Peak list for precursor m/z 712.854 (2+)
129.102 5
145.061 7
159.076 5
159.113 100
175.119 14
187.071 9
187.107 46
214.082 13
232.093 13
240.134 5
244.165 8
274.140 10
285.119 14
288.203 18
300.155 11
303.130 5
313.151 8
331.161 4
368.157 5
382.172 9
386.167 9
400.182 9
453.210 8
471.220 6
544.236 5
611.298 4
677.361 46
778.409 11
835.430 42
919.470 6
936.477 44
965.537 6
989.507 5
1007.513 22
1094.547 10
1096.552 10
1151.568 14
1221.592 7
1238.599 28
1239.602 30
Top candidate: SVSGSATGTPYELR
Certainty: firm, 99%
Could also be: none
Mods: none
Formula: C60H97N17O23
Bond coverage: 10 of 13
Neutral mass: 1423.693 Da
Fragment assignments: 145.061 is internal-SG, 159.076 is internal-SA, 159.113 is a2+, 175.119 is y1+, 187.107 is b2+, 214.082 is internal-SGS-H2O, 232.093 is internal-SGS, 274.140 is b3+, 288.203 is y2+, 303.130 is internal-SGSA, 313.151 is b4-H2O+, 331.161 is b4+, 400.182 is b5-H2O+, 471.220 is b6-H2O+, 677.361 is y5+, 778.409 is y6+, 835.430 is y7+, 936.477 is y8+, 989.507 is y9-H2O+, 1007.513 is y9+, 1094.547 is y10+, 1151.568 is y11+, 1238.599 is y12+, 1239.602 is y12+ isotope

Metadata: Sample source (organism): Escherichia coli. Digest: trypsin. Mass spectrometer Orbitrap Fusion, fragmentation HCD.